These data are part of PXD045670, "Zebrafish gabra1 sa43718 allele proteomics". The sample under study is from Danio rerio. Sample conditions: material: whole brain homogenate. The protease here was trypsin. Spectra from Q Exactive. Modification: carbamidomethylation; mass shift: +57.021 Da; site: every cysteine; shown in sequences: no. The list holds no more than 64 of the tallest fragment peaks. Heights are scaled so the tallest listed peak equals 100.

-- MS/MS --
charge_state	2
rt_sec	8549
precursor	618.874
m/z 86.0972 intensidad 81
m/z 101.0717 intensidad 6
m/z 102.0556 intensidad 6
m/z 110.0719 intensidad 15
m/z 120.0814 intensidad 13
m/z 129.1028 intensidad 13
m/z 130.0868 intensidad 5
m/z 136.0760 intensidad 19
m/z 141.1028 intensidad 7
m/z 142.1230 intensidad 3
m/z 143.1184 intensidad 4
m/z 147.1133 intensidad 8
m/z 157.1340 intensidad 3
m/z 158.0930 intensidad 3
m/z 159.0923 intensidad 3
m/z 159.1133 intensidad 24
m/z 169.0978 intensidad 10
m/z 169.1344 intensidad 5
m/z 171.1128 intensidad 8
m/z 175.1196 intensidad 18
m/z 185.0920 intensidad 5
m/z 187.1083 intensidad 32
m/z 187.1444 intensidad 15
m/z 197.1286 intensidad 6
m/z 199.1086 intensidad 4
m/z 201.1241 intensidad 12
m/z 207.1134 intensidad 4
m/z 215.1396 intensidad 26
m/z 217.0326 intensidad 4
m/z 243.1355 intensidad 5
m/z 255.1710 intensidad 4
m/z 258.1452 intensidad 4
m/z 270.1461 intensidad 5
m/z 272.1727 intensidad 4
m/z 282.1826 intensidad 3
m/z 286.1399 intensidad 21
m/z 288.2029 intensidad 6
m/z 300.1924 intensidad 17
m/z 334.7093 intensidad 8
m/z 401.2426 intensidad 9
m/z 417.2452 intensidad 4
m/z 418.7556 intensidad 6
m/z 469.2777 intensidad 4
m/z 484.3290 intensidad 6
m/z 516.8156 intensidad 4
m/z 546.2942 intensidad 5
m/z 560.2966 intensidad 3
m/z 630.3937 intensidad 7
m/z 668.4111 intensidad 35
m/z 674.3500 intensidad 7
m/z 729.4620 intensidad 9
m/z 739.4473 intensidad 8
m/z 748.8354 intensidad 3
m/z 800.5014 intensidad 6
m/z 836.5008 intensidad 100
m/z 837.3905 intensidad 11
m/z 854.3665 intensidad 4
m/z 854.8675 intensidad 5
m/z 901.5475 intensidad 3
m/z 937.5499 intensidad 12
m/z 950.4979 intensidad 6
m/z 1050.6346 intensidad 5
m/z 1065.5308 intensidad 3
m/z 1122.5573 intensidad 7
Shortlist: {"SVLTPAPSPVLR": 0.90}
PTMs: none; Matched intensity: 66%; Taxon: Danio rerio; Observed mass: 1235.733 Da; Residues the ladder does not order: S1-V2, P7-S8, P9-V10
Assignments: y1 at 175.1196; y2 at 288.2029; y4 at 484.3290; y6 at 668.4111; y6++ at 334.7093; y7 at 739.4473; y8 at 836.5008; y8++ at 418.7556; y9 at 937.5499; y9++ at 469.2777; y10 at 1050.6346; b2 at 187.1083; b3 at 300.1924; b4 at 401.2426; y1-NH3 at 158.0930; y10-H2O++ at 516.8156; b2-H2O at 169.0978; b3-H2O at 282.1826; a2 at 159.1133; int(PV-CO) at 169.1344; int(TP-CO) at 171.1128; int(PS) at 185.0920; int(LT-CO) at 187.1444; int(PV) at 197.1286; int(TP) at 199.1086; int(LT) at 215.1396; int(TPA) at 270.1461; L/I immonium at 86.0972